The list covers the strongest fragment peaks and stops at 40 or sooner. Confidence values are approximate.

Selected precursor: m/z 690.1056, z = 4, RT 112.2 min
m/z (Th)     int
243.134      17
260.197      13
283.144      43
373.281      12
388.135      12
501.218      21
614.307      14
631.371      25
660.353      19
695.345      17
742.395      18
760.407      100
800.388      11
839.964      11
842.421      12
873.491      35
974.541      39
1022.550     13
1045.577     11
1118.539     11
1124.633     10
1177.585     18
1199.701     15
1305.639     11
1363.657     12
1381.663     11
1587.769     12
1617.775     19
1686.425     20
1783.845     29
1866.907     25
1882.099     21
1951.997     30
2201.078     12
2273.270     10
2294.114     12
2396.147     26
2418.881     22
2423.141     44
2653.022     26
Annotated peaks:
y2: 260.20
y3: 373.28
y5: 631.37
y6: 760.41
y7: 873.49
y8: 974.54
y9: 1045.58
b11: 1381.66
y6-18: 742.40
b11-18: 1363.66
b16-18: 1866.91
a2: 283.14
internal IE: 243.13
internal EEE: 388.14
internal IEEE: 501.22
Proposed peptide: FYQDLKDRDVTFSPATIEEELIK
Probability correct: 0.90
Error: +0.9 ppm
Share of listed intensity explained: 47%
Bonds covered: 8 of 22
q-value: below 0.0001
Residues the ladder does not order: F1-T11, F12-P14, I22-K23

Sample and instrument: Biological source: Rattus norvegicus. Digestion protease: trypsin. Recorded on Q Exactive.